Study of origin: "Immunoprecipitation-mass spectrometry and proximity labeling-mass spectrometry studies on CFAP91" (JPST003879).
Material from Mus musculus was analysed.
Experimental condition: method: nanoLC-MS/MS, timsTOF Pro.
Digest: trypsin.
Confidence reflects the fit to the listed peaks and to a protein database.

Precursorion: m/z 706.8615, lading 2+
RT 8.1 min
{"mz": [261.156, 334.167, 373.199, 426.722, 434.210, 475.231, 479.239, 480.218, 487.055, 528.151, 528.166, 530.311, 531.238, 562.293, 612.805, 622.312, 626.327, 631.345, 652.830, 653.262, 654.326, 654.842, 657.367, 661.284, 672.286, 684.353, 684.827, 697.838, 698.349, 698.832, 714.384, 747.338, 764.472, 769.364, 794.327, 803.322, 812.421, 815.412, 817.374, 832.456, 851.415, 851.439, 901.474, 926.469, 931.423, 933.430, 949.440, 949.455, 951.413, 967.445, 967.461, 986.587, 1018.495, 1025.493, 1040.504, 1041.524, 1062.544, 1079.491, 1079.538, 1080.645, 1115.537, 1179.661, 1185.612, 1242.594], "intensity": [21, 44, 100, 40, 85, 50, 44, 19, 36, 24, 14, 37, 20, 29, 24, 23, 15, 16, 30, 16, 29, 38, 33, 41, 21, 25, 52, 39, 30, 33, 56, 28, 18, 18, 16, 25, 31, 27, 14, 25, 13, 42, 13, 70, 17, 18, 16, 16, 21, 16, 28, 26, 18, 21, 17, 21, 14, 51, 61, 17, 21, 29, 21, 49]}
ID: [Carbamidomethyl]-IYLDHLNNPEK
Est. probability: 80%
Observed mass: 1411.708 Da
Fragment matches:
334.167	b2
373.199	y3
475.231	y8-NH3++
480.218	internal-DHLN
562.293	b4
612.805	y10-H2O++
697.838	precursor-H2O++
698.349	precursor-NH3++
714.384	y6
812.421	b6
851.439	y7
926.469	b7
949.440	y8-NH3
1040.504	b8
1079.538	y9
1242.594	y10